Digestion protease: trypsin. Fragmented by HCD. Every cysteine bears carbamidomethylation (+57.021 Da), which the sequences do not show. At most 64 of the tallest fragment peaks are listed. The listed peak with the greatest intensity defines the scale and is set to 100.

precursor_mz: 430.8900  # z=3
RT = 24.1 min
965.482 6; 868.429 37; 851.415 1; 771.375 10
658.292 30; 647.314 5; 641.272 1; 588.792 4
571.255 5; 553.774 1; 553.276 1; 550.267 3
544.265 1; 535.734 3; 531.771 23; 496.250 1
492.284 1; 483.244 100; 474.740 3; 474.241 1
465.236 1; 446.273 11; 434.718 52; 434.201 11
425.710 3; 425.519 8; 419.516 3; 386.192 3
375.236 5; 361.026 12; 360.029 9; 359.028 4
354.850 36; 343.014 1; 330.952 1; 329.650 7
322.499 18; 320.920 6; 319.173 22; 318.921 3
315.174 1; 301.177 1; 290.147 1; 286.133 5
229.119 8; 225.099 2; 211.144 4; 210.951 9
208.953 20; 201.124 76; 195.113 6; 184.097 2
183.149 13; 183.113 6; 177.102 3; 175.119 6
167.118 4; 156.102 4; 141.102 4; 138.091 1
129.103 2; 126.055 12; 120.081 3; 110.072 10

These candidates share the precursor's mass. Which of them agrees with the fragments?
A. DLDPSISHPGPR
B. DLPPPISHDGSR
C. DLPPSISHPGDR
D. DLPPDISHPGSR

B, that is, DLPPPISHDGSR.

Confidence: 0.90
What each peak is: y1 175.119, y3 319.173, y4 434.201, y5 571.255, y5 2+ 286.133, y6 658.292, y6 2+ 329.650, y7 771.375, y7 2+ 386.192, y8 868.429, y8 2+ 434.718, y9 965.482, y9 2+ 483.244, y9 3+ 322.499, y10 2+ 531.771, y10 3+ 354.850, b2 229.119, y8-H2O 2+ 425.710, y9-H2O 2+ 474.241, a2 201.124, PP-CO internal 167.118, LP-CO internal 183.149, PP internal 195.113, LP internal 211.144, SH internal 225.099, PPPIS internal 492.284, PISHD internal 550.267, PPISHD internal 647.314, imm(H) 110.072